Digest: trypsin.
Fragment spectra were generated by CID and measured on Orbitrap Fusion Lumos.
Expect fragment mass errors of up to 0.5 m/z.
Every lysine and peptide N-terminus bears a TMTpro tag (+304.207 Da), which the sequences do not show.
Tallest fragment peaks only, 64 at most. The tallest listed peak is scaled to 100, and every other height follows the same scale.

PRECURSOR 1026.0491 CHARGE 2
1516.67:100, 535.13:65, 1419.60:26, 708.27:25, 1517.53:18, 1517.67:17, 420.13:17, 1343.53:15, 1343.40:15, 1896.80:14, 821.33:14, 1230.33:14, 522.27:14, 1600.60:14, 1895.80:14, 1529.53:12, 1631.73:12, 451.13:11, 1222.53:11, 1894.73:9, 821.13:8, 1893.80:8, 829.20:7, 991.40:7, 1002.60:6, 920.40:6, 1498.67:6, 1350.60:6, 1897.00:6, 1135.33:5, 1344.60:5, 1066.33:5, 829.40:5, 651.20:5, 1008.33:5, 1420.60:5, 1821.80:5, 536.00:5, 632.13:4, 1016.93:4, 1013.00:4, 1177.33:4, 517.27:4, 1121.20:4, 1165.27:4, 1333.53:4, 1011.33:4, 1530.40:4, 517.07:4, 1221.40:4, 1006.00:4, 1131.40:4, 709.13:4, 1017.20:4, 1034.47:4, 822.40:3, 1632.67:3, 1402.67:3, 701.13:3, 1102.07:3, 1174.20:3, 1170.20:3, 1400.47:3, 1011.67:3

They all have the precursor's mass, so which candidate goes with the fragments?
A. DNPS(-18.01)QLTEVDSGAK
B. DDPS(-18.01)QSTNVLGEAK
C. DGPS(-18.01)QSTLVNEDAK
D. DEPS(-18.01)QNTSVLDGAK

Candidate B. Match counts for b and y ions: 8 for A, 25 for B, 6 for C and 6 for D.

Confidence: high, 85%
Ion assignments: 1516.67 = y12, 535.13 = b2, 1419.60 = y11, 708.27 = y4, 1517.53 = y12 13C, 420.13 = b1, 1343.53 = b10, 821.33 = y5, 1230.33 = b9, 522.27 = y2, 1600.60 = b13, 1529.53 = b12, 1631.73 = y13, 451.13 = y1, 1222.53 = y9, 829.20 = b5, 920.40 = y6, 1498.67 = y12-H2O, 1350.60 = y10, 1344.60 = b10 13C, 651.20 = y3, 1420.60 = y11 13C, 536.00 = b2 13C, 632.13 = b3, 1016.93 = p-H2O 2+, 1333.53 = y10-NH3, 1530.40 = b12 13C, 517.07 = b2-H2O, 1131.40 = b8, 709.13 = y4 13C, 1034.47 = y7, 822.40 = y5 13C, 1632.67 = y13 13C, 1402.67 = y11-NH3, 701.13 = b4, 1400.47 = b11